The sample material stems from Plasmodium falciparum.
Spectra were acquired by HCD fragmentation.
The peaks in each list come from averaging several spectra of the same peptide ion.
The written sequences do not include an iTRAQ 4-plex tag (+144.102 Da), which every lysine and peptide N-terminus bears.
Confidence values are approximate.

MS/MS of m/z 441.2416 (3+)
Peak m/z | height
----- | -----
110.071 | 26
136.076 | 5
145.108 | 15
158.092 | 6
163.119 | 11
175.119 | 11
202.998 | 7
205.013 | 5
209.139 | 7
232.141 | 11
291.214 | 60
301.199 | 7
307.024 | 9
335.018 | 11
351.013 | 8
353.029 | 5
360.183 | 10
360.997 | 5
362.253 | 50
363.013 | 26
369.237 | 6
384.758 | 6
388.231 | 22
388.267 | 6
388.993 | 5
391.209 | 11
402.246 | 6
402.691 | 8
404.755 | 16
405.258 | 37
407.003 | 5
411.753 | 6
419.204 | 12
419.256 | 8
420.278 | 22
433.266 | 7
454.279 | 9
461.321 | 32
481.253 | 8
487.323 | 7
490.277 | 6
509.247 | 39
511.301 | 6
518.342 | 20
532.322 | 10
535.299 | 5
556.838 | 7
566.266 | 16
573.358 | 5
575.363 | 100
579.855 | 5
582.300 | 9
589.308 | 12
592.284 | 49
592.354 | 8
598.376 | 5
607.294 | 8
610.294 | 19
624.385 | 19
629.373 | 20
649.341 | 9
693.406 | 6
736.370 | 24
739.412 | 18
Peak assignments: 110.07: Imm-H, 136.08: Imm-Y, 145.11: cleaved tag, 232.14: b1, 291.21: y1, 388.23: y2-NH3, 402.69: b6(2+), 405.26: y2, 481.25: a3, 509.25: b3, 518.34: y3, 575.36: y4, 582.30: a4, 592.28: b4-H2O, 610.29: b4
Peptide candidates: {"SYNTHGLNK": "very strong, 99%"}
Mods: only the fixed ones
Elemental formula: C52[13C]6H92N16[15N]2O17
Calculated mass: 1320.7030 Da
Explained intensity: 45%
Residues the ladder does not order: Y2-N3